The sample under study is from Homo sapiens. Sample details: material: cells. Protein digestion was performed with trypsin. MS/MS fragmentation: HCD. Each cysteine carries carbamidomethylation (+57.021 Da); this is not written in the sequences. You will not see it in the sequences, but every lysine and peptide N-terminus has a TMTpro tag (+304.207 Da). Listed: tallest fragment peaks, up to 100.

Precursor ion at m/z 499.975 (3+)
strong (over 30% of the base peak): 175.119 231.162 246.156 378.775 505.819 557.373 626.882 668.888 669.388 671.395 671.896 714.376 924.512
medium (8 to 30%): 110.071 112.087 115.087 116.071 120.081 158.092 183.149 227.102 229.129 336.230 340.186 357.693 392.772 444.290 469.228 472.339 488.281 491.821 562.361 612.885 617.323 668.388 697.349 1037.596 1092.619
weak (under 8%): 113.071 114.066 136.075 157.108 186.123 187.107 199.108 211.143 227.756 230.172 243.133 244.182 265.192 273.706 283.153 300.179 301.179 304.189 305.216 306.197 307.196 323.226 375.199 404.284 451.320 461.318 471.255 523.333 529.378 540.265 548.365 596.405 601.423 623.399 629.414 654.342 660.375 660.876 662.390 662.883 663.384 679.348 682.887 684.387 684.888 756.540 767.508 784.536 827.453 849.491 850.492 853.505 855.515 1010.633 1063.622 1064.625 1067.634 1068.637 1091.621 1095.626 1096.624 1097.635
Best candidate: RIPIPELEAR
Probability: 99%
Calculated monoisotopic mass: 1496.9000 Da
Explained intensity: 58%
Source protein: Mitochondrial-processing peptidase subunit beta (PMPCB, O75439)
Taxon: Homo sapiens
Order not fixed by the main ion series: none
What each peak is:
| m/z | ion |
|---|---|
| 112.09 | Imm-R-17 |
| 157.11 | y(1)-18 |
| 158.09 | y(1)-17 |
| 175.12 | y(1) |
| 183.15 | internal-IP-28 |
| 199.11 | internal-PE-28 |
| 211.14 | internal-IP |
| 227.10 | internal-PE |
| 229.13 | y(2)-17 |
| 231.16 | b(1)(2+) |
| 243.13 | internal-EL |
| 246.16 | y(2) |
| 305.22 | whole tag |
| 336.23 | b(3)(2+) |
| 340.19 | internal-IPE |
| 357.69 | y(6)(2+) |
| 375.20 | y(3) |
| 392.77 | b(4)(2+) |
| 461.32 | b(1) |
| 469.23 | internal-PELE |
| 471.26 | y(4)-17 |
| 488.28 | y(4) |
| 505.82 | b(6)(2+) |
| 540.27 | internal-PELEA |
| 557.37 | b(2)-17 |
| 562.36 | b(7)(2+) |
| 617.32 | y(5) |
| 626.88 | b(8)(2+) |
| 697.35 | y(6)-17 |
| 714.38 | y(6) |
| 756.54 | a(4) |
| 767.51 | b(4)-17 |
| 784.54 | b(4) |
| 827.45 | y(7) |
| 924.51 | y(8) |
| 1010.63 | b(6) |
| 1037.60 | y(9) |